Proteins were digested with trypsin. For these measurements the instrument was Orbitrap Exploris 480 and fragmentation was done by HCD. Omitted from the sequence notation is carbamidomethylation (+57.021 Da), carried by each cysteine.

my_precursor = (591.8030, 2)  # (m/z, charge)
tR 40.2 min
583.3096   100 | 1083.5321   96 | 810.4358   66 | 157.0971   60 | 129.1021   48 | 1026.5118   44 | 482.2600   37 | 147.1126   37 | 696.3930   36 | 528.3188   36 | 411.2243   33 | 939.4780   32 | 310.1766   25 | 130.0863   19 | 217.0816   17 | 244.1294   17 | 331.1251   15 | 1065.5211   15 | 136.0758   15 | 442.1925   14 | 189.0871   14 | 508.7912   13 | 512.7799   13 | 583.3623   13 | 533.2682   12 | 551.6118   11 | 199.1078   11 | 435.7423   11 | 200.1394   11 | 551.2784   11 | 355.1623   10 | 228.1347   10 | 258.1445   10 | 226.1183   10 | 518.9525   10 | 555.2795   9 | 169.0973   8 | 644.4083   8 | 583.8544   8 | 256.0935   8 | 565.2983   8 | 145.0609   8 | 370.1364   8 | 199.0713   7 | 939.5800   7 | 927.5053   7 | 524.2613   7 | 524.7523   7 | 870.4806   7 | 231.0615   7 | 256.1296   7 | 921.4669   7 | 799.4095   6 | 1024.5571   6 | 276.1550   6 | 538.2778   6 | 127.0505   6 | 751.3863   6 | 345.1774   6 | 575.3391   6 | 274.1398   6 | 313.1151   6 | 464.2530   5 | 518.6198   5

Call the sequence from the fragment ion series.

The precursor is at m/z 591.8030, its charge is 2+, and its neutral mass is 1181.591 Da.

We read the y series from the C-terminus, starting from water plus a proton (19.018):
y1 147.1126: +128.0948 = K
y2 310.1766: +163.0640 = Y
y3 411.2243: +101.0477 = T
y4 482.2600: +71.0357 = A
y5 583.3096: +101.0496 = T
y6 696.3930: +113.0834 = L/I
y7 810.4358: +114.0428 = N
y8 939.4780: +129.0422 = E
y9 1026.5118: +87.0338 = S
y10 1083.5321: +57.0203 = G
Spacing between the final y ion and MH+: 99.07 = V

b series, read from the N-terminus, starting from a proton (1.007):
b ion 157.0971: +156.0898 = perhaps R, or G + V (order unknown)
b ion 244.1294: +87.0323 = S

VGSENITATYK is the matched peptide, and its calculated mass is 1181.593 Da. Caveat: nothing in these steps tells L from I.

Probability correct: 0.99
Peak assignments:
* 127.0505 = internal GS-H2O
* 129.1021 = a_2
* 130.0863 = y_1-NH3
* 136.0758 = immonium Y
* 145.0609 = internal GS
* 147.1126 = y_1
* 157.0971 = b_2
* 189.0871 = internal SE-CO
* 199.0713 = internal SE-H2O
* 200.1394 = internal NI-CO
* 217.0816 = internal SE
* 226.1183 = b_3-H2O
* 228.1347 = internal NI
* 244.1294 = b_3
* 256.1296 = internal TAT-H2O
* 274.1398 = internal TAT
* 310.1766 = y_2
* 313.1151 = internal SEN-H2O
* 331.1251 = internal SEN
* 355.1623 = b_4-H2O
* 411.2243 = y_3
* 464.2530 = y_4-H2O
* 482.2600 = y_4
* 533.2682 = y_10-H2O(2+)
* 565.2983 = y_5-H2O
* 583.3096 = y_5
* 696.3930 = y_6
* 810.4358 = y_7
* 921.4669 = y_8-H2O
* 939.4780 = y_8
* 1026.5118 = y_9
* 1065.5211 = y_10-H2O
* 1083.5321 = y_10